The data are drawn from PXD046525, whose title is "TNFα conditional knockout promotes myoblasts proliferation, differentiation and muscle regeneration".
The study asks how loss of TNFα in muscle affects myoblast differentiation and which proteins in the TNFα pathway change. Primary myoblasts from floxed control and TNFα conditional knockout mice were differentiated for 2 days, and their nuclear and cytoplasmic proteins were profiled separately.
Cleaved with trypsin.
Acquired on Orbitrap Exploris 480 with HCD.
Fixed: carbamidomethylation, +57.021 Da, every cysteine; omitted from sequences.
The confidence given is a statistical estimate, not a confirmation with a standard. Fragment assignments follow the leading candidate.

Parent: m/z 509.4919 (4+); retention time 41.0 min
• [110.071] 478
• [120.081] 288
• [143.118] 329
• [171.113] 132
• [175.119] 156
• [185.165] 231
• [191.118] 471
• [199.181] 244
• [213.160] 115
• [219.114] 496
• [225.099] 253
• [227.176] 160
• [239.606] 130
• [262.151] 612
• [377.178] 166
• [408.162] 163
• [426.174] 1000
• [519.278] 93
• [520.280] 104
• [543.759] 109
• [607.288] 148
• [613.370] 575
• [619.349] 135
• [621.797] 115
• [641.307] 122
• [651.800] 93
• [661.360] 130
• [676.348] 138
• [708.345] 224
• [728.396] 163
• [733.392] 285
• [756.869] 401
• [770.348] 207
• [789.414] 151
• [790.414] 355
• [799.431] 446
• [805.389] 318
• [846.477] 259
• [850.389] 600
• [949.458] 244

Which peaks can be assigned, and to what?
175.119 = y1 | 262.151 = y2 | 377.178 = y3 | 607.288 = y5 | 850.389 = y7 | 949.458 = y8 | 651.800 = y11++ | 708.345 = y12++ | 756.869 = y13++ | 805.389 = y14++ | 225.099 = b2 | 426.174 = b4 | 621.797 = b12++ | 408.162 = b4-H2O | 110.071 = immonium H

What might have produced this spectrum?
HSSNPPLESHVGWVMDSR
ID confidence: 0.99
Other possibilities: n/a

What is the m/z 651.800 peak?
The ion y11++ accounts for m/z 651.800: the last 11 residues (ESHVGWVMDSR), charge 2+.

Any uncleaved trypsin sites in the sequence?
No, none.

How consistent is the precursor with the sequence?
m/z calculated: 509.4917. Resulting error: +0.4 ppm.